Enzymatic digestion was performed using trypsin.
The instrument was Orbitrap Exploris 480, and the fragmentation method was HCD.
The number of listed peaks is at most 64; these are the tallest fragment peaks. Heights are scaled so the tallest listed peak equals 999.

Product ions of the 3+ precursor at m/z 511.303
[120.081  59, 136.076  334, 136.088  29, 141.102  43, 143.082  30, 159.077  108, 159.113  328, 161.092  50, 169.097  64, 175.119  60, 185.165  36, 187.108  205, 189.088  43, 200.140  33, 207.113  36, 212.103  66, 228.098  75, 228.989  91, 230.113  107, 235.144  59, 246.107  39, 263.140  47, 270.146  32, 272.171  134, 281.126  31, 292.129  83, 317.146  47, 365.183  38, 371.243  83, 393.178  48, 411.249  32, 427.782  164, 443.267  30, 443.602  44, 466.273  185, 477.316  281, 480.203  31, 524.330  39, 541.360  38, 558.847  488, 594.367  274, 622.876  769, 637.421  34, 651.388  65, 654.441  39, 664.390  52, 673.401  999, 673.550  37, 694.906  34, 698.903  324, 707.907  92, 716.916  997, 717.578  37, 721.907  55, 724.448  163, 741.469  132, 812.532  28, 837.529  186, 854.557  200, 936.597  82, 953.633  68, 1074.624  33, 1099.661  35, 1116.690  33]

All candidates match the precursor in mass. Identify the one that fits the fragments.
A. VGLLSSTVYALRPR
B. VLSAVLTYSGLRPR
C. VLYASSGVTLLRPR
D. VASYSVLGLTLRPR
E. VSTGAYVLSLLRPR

E, VSTGAYVLSLLRPR.

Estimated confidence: very strong, 99%
Explained peaks: 175.119: y1, 272.171: y2, 541.360: y4, 654.441: y5, 741.469: y6, 371.243: y6++, 854.557: y7, 427.782: y7++, 953.633: y8, 477.316: y8++, 1116.690: y9, 558.847: y9++, 594.367: y10++, 622.876: y11++, 673.401: y12++, 716.916: y13++, 187.108: b2, 411.249: y3-NH3, 524.330: y4-NH3, 724.448: y6-NH3, 837.529: y7-NH3, 936.597: y8-NH3, 1099.661: y9-NH3, 664.390: y12-H2O++, 707.907: y13-H2O++, 169.097: b2-H2O, 270.146: b3-H2O, 159.113: a2, 159.077: int. TG, 161.092: int. ST-CO, 189.088: int. ST, 212.103: int. TGA-H2O, 228.098: int. STG-H2O, 230.113: int. TGA, 235.144: int. YV-CO, 246.107: int. STG, 263.140: int. YV, 292.129: int. GAY, 317.146: int. STGA, 393.178: int. TGAY, 136.076: immonium Y